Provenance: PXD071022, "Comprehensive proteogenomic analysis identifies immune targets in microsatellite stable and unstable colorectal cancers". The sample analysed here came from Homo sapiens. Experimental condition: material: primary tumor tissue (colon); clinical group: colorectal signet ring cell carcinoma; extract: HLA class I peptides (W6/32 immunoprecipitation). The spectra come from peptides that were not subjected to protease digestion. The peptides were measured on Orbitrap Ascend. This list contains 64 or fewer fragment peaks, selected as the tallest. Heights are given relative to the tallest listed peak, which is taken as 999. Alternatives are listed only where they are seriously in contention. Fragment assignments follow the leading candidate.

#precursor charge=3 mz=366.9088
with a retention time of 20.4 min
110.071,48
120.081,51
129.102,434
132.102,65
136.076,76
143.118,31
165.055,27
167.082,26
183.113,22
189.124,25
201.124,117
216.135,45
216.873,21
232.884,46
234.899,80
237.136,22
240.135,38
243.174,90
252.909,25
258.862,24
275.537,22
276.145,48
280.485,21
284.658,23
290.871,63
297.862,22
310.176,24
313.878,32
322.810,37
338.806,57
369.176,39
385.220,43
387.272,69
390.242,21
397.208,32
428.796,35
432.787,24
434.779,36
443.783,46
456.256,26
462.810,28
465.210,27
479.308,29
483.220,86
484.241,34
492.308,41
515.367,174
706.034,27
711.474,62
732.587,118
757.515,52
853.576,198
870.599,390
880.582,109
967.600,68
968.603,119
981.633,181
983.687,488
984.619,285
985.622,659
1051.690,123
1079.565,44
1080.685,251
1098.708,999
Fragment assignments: 132.102 -> y1, 387.272 -> y3, 515.367 -> y4, 870.599 -> y7, 290.871 -> y7 3+, 983.687 -> y8, 385.220 -> b3, 456.256 -> b4, 434.779 -> b7 2+, 853.576 -> y7-NH3, 201.124 -> a2, 1098.708 -> parent
What it could be: {"DIRAKKRVL": "99%"}
Elemental formula: C48H91N17O12; Monoisotopic mass: 1097.7033 Da; Intensity explained: 40%; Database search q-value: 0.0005; Protein match: Pre-mRNA-processing factor 6 (PRPF6, O94906); Protein positions: 385-393; Organism: Homo sapiens; Observed mass: 1097.705 Da; Residues the ladder does not order: none